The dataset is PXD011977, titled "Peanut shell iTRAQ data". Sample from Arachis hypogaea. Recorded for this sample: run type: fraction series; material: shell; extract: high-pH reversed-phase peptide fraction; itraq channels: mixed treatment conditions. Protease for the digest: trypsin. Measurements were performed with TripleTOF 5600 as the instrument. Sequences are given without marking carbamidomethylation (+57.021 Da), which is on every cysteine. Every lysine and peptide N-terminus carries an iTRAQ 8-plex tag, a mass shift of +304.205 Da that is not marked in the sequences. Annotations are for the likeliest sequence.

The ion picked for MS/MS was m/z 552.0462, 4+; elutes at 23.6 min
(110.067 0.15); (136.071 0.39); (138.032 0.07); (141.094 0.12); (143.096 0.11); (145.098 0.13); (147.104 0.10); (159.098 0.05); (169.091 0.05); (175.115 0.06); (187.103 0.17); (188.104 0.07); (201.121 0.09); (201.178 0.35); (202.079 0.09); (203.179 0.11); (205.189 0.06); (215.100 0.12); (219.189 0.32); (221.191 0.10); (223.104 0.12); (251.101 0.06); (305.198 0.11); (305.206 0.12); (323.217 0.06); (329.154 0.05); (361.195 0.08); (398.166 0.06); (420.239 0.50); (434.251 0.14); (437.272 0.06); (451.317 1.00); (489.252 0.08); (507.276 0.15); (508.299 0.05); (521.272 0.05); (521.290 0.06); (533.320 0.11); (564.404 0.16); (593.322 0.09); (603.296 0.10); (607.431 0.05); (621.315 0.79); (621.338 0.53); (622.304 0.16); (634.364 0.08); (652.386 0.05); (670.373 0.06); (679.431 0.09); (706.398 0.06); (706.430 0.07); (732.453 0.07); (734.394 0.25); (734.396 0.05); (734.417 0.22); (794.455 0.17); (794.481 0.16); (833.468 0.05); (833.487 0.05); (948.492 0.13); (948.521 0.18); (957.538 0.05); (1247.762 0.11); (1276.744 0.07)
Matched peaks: 451.317 (y1) | 621.315 (b3) | 420.239 (b1) | 794.455 (y4) | 564.404 (y2) | 507.276 (b2) | 948.492 (b6) | 603.296 (b3-18) | 679.431 (y3) | 593.322 (a3) | 833.468 (b5) | 734.396 (b4)
Sequence: DSNIVDVNSYDDLK
Reliability: very high, 99%
Not ruled out: none
Mods: only the fixed ones
Chemical formula: C81[13C]14H153N23[15N]2O34
Intensity explained: 35%
Bond coverage: 10 of 13
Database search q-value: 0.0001
Organism: Arachis hypogaea
Precursor neutral mass: 2204.156 Da